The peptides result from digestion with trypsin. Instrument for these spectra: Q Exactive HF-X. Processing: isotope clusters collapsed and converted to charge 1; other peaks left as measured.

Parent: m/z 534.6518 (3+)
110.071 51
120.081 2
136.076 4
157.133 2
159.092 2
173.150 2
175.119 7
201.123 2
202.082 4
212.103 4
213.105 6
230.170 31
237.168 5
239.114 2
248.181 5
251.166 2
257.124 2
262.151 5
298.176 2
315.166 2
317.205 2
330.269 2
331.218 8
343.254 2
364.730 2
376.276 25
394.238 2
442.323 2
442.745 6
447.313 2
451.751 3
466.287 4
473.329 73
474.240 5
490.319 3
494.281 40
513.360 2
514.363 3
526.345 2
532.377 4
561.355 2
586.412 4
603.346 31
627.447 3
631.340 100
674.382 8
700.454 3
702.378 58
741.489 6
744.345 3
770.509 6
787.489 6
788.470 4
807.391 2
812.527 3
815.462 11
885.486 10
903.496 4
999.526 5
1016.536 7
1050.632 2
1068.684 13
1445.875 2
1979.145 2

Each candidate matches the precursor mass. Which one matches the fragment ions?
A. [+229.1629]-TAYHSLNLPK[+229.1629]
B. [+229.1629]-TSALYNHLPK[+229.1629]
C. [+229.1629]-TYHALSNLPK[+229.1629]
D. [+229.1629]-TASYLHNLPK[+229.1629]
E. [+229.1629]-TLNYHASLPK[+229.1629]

The answer is C. The counts of b and y ions that match are 9 for A, 6 for B, 13 for C, 8 for D and 6 for E.

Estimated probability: 0.99
Peak identities:
110.07 immonium H
136.08 immonium Y
201.12 int LS
202.08 int SN
230.17 tag ion
237.17 y2++
315.17 int LSN
331.22 b1
376.28 y1
442.75 b6-H2O++
451.75 b6++
466.29 a2
473.33 y2
494.28 b2
586.41 y3
603.35 a3
631.34 b3
674.38 a4
700.45 y4
702.38 b4
787.49 y5
815.46 b5
1016.54 b7